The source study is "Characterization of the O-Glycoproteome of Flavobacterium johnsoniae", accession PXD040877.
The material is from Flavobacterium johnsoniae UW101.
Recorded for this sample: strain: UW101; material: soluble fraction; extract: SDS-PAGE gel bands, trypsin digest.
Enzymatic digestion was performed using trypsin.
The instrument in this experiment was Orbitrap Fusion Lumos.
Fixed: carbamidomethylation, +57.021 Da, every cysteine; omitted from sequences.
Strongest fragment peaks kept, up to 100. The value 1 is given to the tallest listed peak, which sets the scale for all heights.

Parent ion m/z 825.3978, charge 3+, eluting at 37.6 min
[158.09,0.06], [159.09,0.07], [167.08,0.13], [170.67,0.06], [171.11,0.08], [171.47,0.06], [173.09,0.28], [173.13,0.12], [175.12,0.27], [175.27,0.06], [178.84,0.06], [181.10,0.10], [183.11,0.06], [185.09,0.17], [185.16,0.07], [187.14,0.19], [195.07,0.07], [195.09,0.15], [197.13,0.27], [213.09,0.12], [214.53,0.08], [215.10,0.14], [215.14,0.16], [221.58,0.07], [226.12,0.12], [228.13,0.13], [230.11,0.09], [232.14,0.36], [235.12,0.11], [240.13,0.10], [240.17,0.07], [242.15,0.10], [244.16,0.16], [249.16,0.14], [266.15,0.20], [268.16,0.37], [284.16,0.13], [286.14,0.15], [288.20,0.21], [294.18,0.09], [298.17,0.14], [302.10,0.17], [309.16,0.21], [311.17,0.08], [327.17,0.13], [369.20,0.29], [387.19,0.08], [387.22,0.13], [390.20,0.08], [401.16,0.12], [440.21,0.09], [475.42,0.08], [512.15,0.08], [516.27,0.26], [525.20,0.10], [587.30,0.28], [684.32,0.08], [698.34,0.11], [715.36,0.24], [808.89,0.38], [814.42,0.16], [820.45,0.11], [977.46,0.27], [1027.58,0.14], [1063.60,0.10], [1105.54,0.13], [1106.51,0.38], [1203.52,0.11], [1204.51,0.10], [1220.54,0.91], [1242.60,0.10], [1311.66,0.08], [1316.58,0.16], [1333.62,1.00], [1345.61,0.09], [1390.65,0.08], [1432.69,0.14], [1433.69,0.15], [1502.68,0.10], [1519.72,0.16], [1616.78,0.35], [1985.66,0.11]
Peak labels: 158.09 [y1-17], 167.08 [internal-PS-18], 171.11 [internal-AV], 173.09 [b2], 175.12 [y1], 185.09 [internal-PS], 187.14 [internal-TI-28], 195.09 [internal-HG], 197.13 [internal-TI-18], 213.09 [internal-DP], 215.10 [internal-VD], 215.14 [internal-TI], 228.13 [internal-LN], 232.14 [y2], 266.15 [internal-PSV-18], 268.16 [b3-18], 284.16 [internal-PSV], 286.14 [internal-AVD], 302.10 [internal-DAD], 369.20 [y3], 387.19 [internal-TAVD], 387.22 [b4], 401.16 [internal-VDAD], 516.27 [y4], 587.30 [y5], 698.34 [y6-17], 715.36 [y6], 808.89 [y14(2+)], 814.42 [y7], 977.46 [y8], 1203.52 [y10-17], 1220.54 [y10], 1333.62 [y11], 1432.69 [y12], 1433.69 [y12+i], 1519.72 [y13], 1616.78 [y14]
Candidate: ATITAVDADPSVLNEM(+31.99)VQAFHGR
Reliability: very likely, 90%
Alternative assignments: nothing close
Modified residues: dioxidation on M16 | Theoretical neutral mass: 2473.1907 Da | Protein match: Aminotransferase (Fjoh_1747, A5FJ40) | Protein's organism: Flavobacterium johnsoniae